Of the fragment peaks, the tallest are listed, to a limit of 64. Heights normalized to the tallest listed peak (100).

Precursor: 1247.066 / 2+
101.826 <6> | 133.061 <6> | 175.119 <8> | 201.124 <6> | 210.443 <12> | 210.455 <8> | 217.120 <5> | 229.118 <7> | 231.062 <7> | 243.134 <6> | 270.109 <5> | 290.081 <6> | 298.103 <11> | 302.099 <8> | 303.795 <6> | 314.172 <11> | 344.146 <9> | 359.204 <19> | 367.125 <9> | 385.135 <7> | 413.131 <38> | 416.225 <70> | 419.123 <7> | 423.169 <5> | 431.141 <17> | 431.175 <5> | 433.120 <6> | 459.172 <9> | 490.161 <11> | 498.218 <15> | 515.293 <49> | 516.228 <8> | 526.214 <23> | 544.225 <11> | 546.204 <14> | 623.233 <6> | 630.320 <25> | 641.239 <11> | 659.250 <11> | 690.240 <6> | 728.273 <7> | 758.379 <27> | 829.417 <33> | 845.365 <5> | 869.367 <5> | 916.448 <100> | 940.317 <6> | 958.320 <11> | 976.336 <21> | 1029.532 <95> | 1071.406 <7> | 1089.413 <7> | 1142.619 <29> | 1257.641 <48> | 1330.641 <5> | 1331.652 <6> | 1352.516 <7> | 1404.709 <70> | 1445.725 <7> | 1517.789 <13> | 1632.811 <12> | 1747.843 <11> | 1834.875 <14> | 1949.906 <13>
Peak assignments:
  175.119 y1
  201.124 internal LS
  229.118 internal DL
  231.062 internal DD
  298.103 b3-18
  302.099 internal ADD
  344.146 internal DDL
  359.204 y3
  413.131 b4-18
  416.225 y4
  431.141 b4
  431.175 internal DLDS
  433.120 internal DSDD
  459.172 internal DDLD
  515.293 y5
  516.228 a5
  526.214 b5-18
  544.225 b5
  630.320 y6
  641.239 b6-18
  659.250 b6
  728.273 b7-18
  758.379 y7
  829.417 y8
  916.448 y9
  958.320 b9-18
  976.336 b9
  1029.532 y10
  1071.406 b10-18
  1089.413 b10
  1142.619 y11
  1257.641 y12
  1404.709 y13
  1517.789 y14
  1632.811 y15
  1747.843 y16
  1834.875 y17
  1949.906 y18
Possible peptides:
1. EADDLDSDDIFDILSAQDVGPSR | 99%
Modified residues: none
Chemical formula: C104H161N27O44
Calculated monoisotopic mass: 2492.1191 Da
Matched intensity: 82%
Cleavages seen: 18 of 22
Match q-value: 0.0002
Protein match: C3 and PZP-like alpha-2-macroglobulin domain-containing protein 8 (LOC116306501, A0A6P8J4K2)
Location: 681-703
Order taken from the database: E1-D4, P21-S22

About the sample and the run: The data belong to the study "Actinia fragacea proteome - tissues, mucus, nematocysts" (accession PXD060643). Species sampled: Actinia fragacea. Recorded for this sample: extract: SDT buffer protein extract, trypsin digest. Enzyme: trypsin. Measured on Q Exactive HF (HCD).